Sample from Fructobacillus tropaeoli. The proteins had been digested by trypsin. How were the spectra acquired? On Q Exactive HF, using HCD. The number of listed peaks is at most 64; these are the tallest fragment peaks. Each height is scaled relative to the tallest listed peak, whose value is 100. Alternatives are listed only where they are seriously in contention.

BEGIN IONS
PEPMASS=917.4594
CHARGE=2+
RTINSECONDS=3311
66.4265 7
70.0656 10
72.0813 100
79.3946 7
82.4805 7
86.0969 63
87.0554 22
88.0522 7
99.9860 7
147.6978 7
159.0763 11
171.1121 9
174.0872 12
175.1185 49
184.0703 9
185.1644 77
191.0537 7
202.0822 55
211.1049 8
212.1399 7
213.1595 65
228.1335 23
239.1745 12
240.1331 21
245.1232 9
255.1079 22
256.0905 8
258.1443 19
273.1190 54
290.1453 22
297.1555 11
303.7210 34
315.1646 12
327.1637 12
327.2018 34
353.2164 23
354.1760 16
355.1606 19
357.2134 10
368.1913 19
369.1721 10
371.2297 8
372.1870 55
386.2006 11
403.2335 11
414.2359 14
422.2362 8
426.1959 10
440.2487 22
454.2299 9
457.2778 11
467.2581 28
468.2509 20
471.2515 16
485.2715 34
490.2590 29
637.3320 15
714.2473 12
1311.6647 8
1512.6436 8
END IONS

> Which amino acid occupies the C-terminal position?
Arginine [R].

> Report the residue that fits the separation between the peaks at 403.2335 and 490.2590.
A residue mass of 87.0320, that of serine (S), matches the observed gap of 87.0255.

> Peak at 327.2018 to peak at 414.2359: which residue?
The difference is 87.0341, which corresponds to serine (S), residue mass 87.0320.

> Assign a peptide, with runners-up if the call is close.
VLNSAVANAENNFSLDR (high)

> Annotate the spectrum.
| m/z | ion |
|---|---|
| 72.0813 | Imm-V |
| 86.0969 | Imm-L/I |
| 87.0554 | Imm-N |
| 159.0763 | internal SA |
| 171.1121 | internal AV |
| 174.0872 | internal NS-CO |
| 175.1185 | y1+ |
| 184.0703 | internal NS-H2O |
| 185.1644 | a2+ |
| 202.0822 | internal NS |
| 213.1595 | b2+ |
| 228.1335 | internal LN |
| 240.1331 | internal SAV-H2O |
| 258.1443 | internal SAV |
| 273.1190 | y2-NH3+ |
| 290.1453 | y2+ |
| 297.1555 | internal LNS-H2O |
| 315.1646 | internal LNS |
| 327.2018 | b3+ |
| 372.1870 | internal NSAV |
| 386.2006 | y3-NH3+ |
| 403.2335 | y3+ |
| 414.2359 | b4+ |
| 457.2778 | a5+ |
| 467.2581 | b5-H2O+ |
| 485.2715 | b5+ |
| 490.2590 | y4+ |
| 637.3320 | y5+ |

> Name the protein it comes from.
Large ribosomal subunit protein uL22 (rplV, A0A3F3H3R2), residues 55 to 71.

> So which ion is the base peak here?
Ion: Imm-V. m/z: 72.0813. Corresponds to the immonium ion of valine.

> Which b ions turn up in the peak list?
b2, b3, b4 and b5.

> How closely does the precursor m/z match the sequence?
Since the calculated m/z is 917.4581, the error works out to +1.4 ppm.